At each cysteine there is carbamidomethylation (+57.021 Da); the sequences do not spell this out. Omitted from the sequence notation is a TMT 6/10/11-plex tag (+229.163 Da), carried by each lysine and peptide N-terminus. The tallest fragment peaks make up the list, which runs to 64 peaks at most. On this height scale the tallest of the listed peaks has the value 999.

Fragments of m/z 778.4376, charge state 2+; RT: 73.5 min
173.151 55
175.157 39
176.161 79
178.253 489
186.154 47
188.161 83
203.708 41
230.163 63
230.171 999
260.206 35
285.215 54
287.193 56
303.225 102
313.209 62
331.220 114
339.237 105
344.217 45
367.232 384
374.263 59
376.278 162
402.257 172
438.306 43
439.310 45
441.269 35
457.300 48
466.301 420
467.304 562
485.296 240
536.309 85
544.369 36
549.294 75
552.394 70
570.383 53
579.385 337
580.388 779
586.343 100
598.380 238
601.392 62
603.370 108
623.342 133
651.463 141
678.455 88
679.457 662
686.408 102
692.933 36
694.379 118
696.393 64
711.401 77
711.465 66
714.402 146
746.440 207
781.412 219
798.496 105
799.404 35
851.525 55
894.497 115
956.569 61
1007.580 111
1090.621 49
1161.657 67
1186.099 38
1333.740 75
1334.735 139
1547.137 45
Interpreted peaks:
y1	376.278
y2	536.309
y3	623.342
y4	694.379
y5	781.412
y6	894.497
y7	1007.580
b1	331.220
b2	402.257
b3	549.294
y8-CH4SO	1090.621
y9-CH4SO	1161.657
b3-CH4SO	485.296
b4-CH4SO	598.380
b5-CH4SO	711.465
b6-CH4SO	798.496
b8-CH4SO	956.569
a1	303.225
a2	374.263
precursor-CH4SO++	746.440
whole tag	230.171
Matches:
  TAM(ox)LISASCK, almost certain, 99%
Formula: C60[13C]8H120N14[15N]2O20S2; Monoisotopic mass: 1554.8515 Da; Error: +5.9 ppm; Share of listed intensity explained: 37%; Bonds covered: 9 of 9; Source protein: Polyprenyl synthetase (Dhaf_3361, B8G2M9); Organism: Desulfitobacterium hafniense; Observed mass: 1554.861 Da; Order taken from the database: none

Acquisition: Taxonomy: Desulfitobacterium hafniense DCB-2. Proteolysis was carried out with trypsin. For these measurements the instrument was Orbitrap Fusion Lumos and fragmentation was done by HCD.